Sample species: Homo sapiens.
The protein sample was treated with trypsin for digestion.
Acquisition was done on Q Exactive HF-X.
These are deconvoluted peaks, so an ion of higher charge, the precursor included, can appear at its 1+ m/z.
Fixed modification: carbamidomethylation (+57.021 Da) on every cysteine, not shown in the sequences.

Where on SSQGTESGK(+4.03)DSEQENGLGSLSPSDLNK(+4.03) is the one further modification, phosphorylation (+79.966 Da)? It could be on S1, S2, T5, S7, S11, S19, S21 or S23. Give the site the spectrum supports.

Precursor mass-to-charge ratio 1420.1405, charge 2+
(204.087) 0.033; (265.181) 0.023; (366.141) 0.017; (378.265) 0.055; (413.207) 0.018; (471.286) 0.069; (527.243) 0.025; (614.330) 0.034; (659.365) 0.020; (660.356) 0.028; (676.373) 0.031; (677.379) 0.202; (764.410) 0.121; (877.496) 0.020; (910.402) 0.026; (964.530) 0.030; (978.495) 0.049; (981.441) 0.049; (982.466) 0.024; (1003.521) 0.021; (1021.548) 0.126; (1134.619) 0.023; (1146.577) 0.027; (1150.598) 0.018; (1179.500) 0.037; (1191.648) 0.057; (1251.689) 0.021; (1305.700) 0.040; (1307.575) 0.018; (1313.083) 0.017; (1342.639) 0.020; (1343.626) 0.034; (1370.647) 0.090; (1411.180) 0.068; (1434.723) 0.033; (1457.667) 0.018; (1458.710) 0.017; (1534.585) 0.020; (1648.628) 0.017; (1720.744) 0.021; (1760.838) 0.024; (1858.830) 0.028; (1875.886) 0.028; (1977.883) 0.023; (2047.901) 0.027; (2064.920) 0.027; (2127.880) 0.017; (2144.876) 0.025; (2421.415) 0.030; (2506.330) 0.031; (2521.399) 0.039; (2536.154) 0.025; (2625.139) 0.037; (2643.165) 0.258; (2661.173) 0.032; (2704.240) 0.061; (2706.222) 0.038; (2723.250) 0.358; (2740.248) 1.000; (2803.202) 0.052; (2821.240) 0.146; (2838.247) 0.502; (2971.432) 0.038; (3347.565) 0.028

Ion evidence (b10 at 981.441 and y17 at 1858.830) fits S11, not S7. The ions b10 at 981.441 and y17 at 1858.830 fit S11 and not T5. Ion evidence (y10 at 1021.548, y12 at 1191.648 and y13 at 1305.700) fits S11, not S19. The location is S11: SSQGTESGK(+4.03)DS(+79.97)EQENGLGSLSPSDLNK(+4.03).

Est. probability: 98%
Identified fragments: 265.18 y2; 378.27 y3; 677.38 y6; 764.41 y7; 877.50 y8; 964.53 y9; 1021.55 y10; 1134.62 y11; 1191.65 y12; 1305.70 y13; 1434.72 y14; 1858.83 y17; 981.44 b10; 1534.59 b14; 1648.63 b15; 659.37 y6-18; 660.36 y6-17; 1003.52 y10-18; 1760.84 y17-98; 1875.89 y18-98; 1179.50 b12-98; 1307.58 b13-98; 1720.74 b17-98; 1977.88 b20-98; 2064.92 b21-98; 2144.88 b21-18; 527.24 internal PSDLN